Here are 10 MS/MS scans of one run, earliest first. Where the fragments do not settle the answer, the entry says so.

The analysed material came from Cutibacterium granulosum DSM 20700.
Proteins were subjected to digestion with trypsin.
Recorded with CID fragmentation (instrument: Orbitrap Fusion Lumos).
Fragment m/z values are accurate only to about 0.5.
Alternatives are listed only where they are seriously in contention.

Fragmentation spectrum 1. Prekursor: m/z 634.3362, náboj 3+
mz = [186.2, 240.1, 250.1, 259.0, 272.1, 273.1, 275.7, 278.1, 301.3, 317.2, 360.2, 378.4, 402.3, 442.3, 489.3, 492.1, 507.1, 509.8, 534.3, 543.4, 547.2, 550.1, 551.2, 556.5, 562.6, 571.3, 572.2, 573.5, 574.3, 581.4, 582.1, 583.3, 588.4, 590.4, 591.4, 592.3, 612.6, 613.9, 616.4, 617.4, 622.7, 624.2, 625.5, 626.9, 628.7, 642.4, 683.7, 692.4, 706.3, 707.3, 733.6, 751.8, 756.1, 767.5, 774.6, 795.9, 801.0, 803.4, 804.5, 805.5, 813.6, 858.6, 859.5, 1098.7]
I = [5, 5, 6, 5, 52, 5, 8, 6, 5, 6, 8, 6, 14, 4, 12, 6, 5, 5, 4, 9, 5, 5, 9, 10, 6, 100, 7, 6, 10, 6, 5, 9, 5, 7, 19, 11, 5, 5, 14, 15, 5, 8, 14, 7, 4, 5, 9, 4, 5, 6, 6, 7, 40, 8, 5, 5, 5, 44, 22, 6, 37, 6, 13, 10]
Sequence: GKN(+0.98)VVQVTASLPYSHSGR [80%]; or GKNVVQ(+0.98)VTASLPYSHSGR [15%]
Localization is not certain.
What each peak is for the first candidate: y5^2 at 272.1; y7 at 803.4; y7 13C at 804.5; y7^2 at 402.3; b11 at 1098.7; y5 at 543.4; y16^2 at 858.6; b2 at 186.2; y15^2 at 801.0; y11^2 at 588.4; b11^2 at 550.1; y6 at 706.3

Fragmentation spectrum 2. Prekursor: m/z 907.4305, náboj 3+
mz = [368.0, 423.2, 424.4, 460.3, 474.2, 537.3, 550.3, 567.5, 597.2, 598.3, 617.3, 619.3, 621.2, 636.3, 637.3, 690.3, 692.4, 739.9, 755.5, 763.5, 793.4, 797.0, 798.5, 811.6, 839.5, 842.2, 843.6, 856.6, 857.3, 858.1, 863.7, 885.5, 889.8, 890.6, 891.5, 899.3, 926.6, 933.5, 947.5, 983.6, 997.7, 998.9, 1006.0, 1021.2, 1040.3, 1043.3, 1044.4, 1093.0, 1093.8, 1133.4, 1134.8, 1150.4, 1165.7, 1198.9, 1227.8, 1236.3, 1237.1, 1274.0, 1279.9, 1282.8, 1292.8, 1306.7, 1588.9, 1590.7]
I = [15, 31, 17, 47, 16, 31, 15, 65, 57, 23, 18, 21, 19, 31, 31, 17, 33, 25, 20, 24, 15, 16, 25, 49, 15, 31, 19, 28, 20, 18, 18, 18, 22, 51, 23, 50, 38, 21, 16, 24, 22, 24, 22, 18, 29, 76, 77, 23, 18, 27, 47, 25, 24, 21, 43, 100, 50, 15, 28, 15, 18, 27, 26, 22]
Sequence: HLGNNVGYGSIC(+57.02)AAGDHAN(+0.98)TLHWVR [85%]
What each peak is: y19^2 at 1043.3; y4 at 597.2; y6 at 811.6; y9 at 1134.8; y3 at 460.3; y7 at 926.6; b7 at 692.4; y14^3 at 537.3; y11 at 1306.7; y21^2 at 1150.4; y4 13C at 598.3; y20^2 at 1093.0; y8 at 997.7; b20^2 or y18-H2O^2 at 1006.0; y17^2 at 933.5; b24^2 at 1274.0

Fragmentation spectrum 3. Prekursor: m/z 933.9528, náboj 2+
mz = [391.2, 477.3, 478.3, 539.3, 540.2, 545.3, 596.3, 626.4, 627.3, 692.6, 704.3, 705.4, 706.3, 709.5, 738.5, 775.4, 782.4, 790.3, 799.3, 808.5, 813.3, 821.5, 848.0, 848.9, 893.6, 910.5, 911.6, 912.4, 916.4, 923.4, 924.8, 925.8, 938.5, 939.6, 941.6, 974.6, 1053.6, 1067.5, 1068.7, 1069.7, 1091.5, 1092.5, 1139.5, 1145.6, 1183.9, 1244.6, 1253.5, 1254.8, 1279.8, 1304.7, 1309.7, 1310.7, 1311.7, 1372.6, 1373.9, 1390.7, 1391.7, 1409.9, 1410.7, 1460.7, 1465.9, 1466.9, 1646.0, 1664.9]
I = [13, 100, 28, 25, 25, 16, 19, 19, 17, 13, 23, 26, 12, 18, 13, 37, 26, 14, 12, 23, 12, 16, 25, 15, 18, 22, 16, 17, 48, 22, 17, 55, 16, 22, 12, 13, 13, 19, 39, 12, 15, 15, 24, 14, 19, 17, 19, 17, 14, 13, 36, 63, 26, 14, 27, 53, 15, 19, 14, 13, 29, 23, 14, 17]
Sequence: unidentified

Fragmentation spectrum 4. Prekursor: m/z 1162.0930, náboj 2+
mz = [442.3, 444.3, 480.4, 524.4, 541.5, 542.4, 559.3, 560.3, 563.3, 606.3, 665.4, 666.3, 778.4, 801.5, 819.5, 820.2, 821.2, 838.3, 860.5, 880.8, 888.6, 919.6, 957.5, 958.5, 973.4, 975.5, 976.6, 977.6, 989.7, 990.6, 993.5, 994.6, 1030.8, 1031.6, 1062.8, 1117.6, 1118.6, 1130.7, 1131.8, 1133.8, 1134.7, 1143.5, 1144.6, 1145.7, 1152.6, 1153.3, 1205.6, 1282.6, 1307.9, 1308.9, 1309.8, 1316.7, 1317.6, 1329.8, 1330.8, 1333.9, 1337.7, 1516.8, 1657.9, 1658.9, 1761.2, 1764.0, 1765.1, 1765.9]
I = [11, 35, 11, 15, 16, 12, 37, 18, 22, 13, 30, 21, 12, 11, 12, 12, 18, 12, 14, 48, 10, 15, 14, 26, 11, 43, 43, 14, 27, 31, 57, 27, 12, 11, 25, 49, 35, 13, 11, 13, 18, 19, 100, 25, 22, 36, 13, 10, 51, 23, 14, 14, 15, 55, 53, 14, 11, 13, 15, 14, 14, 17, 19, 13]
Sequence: KAFTDLLAEQPDATFDDLRR via the M+1 peak [85%]
What each peak is: y8 at 993.5; b12 at 1329.8; b12 13C at 1330.8; b10 at 1117.6; y15^2 at 880.8; y8-H2O at 975.5; y4 at 559.3; y3 at 444.3; b10 13C at 1118.6; b12^2 at 665.4; b9 at 989.7; y8 13C at 994.6; parent-H2O^2 at 1152.6; b5 at 563.3; b16 13C at 1765.1; y4 13C at 560.3; b16 at 1764.0; b8 at 860.5; y11-NH3 at 1316.7; y10 at 1205.6

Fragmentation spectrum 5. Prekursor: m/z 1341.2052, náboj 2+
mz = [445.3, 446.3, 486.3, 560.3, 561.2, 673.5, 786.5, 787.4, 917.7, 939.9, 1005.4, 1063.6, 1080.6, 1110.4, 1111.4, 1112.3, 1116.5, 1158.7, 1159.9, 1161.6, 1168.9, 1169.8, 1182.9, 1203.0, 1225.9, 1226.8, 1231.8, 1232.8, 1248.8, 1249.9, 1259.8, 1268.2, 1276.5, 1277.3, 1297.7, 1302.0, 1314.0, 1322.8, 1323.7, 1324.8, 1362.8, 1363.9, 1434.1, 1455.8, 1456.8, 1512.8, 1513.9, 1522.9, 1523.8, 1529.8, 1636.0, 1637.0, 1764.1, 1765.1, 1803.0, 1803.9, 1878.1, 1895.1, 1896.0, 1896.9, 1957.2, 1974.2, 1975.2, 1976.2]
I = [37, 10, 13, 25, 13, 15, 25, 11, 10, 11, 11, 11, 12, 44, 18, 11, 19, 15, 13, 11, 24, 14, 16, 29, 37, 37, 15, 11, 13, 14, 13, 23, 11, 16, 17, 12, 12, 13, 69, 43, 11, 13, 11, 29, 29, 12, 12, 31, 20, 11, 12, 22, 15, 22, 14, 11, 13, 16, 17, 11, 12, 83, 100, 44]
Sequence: EFSSAGKPLGAIC(+57.02)HGPWVLIDAGVAK via the M+1 peak [99%]
What each peak is: y19 13C at 1975.2; y19 at 1974.2; y12 at 1225.9; y5 at 445.3; y14 at 1522.9; b14 13C at 1456.8; b14 at 1455.8; y24^2 at 1203.0; b8-H2O or y8 at 786.5; y6 at 560.3; y11 at 1168.9; y14 13C at 1523.8; b18 13C at 1896.0; b18 at 1895.1; b12 at 1158.7; y7 at 673.5; y17 at 1764.1; y11 13C at 1169.8; b12 13C at 1159.9; b15 at 1512.8; y15 at 1636.0; b15 13C at 1513.9; y25^2 at 1276.5; y13 at 1362.8; b9 at 917.7; y5 13C at 446.3

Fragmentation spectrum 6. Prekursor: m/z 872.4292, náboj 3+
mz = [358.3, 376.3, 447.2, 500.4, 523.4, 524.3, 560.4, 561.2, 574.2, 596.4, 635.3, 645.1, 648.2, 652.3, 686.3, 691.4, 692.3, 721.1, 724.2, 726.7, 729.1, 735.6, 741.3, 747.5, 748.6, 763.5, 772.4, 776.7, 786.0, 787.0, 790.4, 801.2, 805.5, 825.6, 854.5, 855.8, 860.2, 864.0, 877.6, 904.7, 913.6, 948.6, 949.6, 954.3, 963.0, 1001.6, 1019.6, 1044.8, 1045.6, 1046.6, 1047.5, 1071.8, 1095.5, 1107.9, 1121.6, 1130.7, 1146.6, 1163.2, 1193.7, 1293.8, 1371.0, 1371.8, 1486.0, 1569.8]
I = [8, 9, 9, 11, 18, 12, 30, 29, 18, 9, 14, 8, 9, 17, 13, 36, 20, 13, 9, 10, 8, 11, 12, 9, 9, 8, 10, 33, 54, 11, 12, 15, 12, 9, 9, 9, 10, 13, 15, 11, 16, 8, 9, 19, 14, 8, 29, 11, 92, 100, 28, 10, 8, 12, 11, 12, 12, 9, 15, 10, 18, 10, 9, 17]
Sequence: VEAEVADLAHGTQ(+0.98)FTPASVMGGADIK [75%]
What each peak is: y11 at 1045.6; b15^2 at 786.0; y7 at 691.4; y6 at 560.4; b20-H2O^2 at 1019.6; y7 13C at 692.3; y11^2 at 523.4; b18^2 at 913.6; y9 at 877.6; b12 at 1193.7; b19^2 at 963.0; y8 at 790.4; y12 at 1146.6; b18-H2O^2 at 904.7; y21^2 at 1044.8; a5 at 500.4; b14^2 at 735.6; y13 at 1293.8; y8-H2O at 772.4; b16-H2O^2 at 825.6; y10 at 948.6; y3-NH3 at 358.3

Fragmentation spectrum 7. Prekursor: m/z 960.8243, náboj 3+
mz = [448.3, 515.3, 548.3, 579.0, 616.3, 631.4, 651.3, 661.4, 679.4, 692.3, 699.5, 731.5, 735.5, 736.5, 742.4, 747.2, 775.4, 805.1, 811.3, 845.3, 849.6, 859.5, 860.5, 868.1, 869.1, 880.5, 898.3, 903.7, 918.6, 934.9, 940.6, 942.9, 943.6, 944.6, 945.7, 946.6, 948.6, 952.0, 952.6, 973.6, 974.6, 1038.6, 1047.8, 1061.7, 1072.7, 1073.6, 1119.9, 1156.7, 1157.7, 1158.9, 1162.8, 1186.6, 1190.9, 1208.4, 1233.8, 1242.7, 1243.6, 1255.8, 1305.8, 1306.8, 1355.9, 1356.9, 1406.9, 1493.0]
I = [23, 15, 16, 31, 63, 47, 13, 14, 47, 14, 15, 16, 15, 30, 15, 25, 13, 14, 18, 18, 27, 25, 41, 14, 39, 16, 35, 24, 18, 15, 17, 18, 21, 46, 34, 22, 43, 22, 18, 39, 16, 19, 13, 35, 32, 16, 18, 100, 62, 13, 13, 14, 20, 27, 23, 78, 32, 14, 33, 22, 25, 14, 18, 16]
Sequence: N(+0.98)GEIDLSDLKPLDLTVPYHQPC(+57.02)QVK [90%]
What each peak is: y9 at 1156.7; y9 13C at 1157.7; y5 at 631.4; y22^3 at 860.5; y15^2 at 898.3; b19^2 at 1061.7; y9^2 at 579.0; y14^2 at 849.6; y23^3 at 903.7; y21^2 at 1233.8; y19^2 at 1119.9; b8 at 845.3; y12^2 at 735.5; y6-NH3 at 742.4; y10 at 1255.8

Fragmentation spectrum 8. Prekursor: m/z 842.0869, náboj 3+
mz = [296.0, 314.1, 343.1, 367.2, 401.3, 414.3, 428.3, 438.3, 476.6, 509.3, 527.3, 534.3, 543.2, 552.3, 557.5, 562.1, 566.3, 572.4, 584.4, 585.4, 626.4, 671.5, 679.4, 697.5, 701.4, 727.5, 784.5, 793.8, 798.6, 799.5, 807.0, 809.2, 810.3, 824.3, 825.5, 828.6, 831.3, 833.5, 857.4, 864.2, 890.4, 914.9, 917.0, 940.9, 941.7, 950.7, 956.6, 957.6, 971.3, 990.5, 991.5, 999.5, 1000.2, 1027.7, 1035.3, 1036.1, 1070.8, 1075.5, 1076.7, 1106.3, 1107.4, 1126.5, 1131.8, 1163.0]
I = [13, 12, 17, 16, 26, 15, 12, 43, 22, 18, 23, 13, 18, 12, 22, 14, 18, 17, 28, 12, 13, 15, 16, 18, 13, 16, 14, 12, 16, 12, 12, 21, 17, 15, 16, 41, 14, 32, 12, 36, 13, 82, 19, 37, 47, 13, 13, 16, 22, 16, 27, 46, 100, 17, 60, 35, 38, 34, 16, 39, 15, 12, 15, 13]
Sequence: EAIAAAGITADDLDVFIPHQAN(+0.98)DR [35%]; or EAIAAAGITADDLDVFIPHQ(+0.98)ANDR [30%]
Localization is not certain.
What each peak is for the first candidate: y16^2 at 914.9; y19^2 at 1035.3; y18^2 at 999.5; b5-H2O at 438.3; y14^2 at 828.6; y21^2 at 1106.3; y20^2 at 1070.8; y15^2 at 864.2; b7 at 584.4; b6 at 527.3; y17^2 at 971.3; b6-H2O at 509.3; b8 at 697.5; b7-H2O at 566.3; b8-H2O at 679.4; b9 at 798.6; y22^2 at 1163.0; b7 13C at 585.4; b3 at 314.1

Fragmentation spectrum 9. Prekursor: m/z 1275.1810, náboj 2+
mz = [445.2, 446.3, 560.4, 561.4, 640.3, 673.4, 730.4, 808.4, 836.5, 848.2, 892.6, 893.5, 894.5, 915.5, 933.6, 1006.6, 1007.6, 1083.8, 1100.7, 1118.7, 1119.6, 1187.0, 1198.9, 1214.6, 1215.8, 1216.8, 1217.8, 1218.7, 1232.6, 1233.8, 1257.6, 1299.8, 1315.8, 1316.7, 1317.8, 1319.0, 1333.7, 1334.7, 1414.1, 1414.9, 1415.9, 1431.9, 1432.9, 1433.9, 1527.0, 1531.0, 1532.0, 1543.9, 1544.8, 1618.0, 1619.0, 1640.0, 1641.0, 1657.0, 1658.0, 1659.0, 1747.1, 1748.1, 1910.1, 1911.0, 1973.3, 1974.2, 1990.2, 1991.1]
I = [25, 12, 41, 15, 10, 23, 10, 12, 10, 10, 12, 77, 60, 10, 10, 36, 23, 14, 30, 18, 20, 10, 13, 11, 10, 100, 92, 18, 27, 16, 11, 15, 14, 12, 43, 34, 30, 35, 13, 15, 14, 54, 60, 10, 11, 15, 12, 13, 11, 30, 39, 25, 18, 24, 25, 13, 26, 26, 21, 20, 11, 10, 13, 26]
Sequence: LGIENLYESVNTPLIGYLN(+0.98)NAIK [50%]; or LGIENLYESVNTPLIGYLNN(+0.98)AIK [40%]
Localization is not certain.
Organism: Cutibacterium granulosum
What each peak is for the first candidate: y11 at 1216.8; y11 13C at 1217.8; y8 at 893.5; y13 13C at 1432.9; y13 at 1431.9; y12 at 1317.8; y5 at 560.4; y9 at 1006.6; y12 13C at 1319.0; b10-H2O at 1100.7; b12 at 1333.7; y15 at 1618.0; b11 at 1232.6; y16 13C at 1748.1; y16 at 1747.1; b15 13C at 1658.0; b15-NH3 at 1640.0; y4 at 445.2; b15 at 1657.0; y9 13C at 1007.6; y6 at 673.4; y17 at 1910.1; y17 13C at 1911.0; y10 at 1119.6; b10 at 1118.7; b15-NH3 13C at 1641.0; b11 13C at 1233.8; y14 at 1531.0; y5 13C at 561.4; y13-NH3 at 1414.9; y12-H2O at 1299.8; b12-H2O at 1315.8; y13-NH3 13C at 1415.9; b14 at 1543.9; b18 at 1990.2; y14 13C at 1532.0; b14-NH3 at 1527.0; b11-H2O at 1214.6; b14 13C at 1544.8; b6 at 640.3; y7 at 836.5; b8-NH3 at 915.5

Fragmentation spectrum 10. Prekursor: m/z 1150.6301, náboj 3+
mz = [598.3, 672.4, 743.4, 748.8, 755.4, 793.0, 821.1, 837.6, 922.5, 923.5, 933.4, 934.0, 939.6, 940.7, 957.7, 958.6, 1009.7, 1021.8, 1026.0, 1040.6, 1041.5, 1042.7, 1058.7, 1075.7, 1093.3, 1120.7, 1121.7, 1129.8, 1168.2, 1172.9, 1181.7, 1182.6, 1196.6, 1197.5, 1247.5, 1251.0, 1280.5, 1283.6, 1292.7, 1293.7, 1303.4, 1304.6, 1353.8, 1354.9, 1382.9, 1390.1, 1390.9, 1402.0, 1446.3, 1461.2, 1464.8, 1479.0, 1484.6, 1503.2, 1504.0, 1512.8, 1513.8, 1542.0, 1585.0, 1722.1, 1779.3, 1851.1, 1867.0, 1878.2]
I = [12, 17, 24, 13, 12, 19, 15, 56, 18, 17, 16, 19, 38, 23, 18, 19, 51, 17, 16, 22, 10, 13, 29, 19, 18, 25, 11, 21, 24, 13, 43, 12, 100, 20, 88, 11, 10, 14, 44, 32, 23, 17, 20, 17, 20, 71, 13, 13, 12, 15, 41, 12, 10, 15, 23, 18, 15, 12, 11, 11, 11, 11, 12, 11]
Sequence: AMLQDIATLTGGQVIAPEVGLKLDQ(+0.98)VDLDVLGR [75%]
What each peak is: y23^2 at 1196.6; y24^2 at 1247.5; y27^2 or b27^2 at 1390.1; b9-H2O at 939.6; b10 at 1058.7; b7 at 743.4; y22^2 at 1168.2; b9-H2O 13C at 940.7; y29^2 or b29^2 at 1504.0; y17^2 at 934.0; y20^2 at 1075.7; b9 at 957.7; b15 at 1512.8; y6 or b6 at 672.4; y19^2 at 1026.0; b15 13C at 1513.8; y15^2 at 821.1; b13-NH3 at 1283.6; y17 at 1867.0; y28^2 or b28^2 at 1446.3; y14 at 1542.0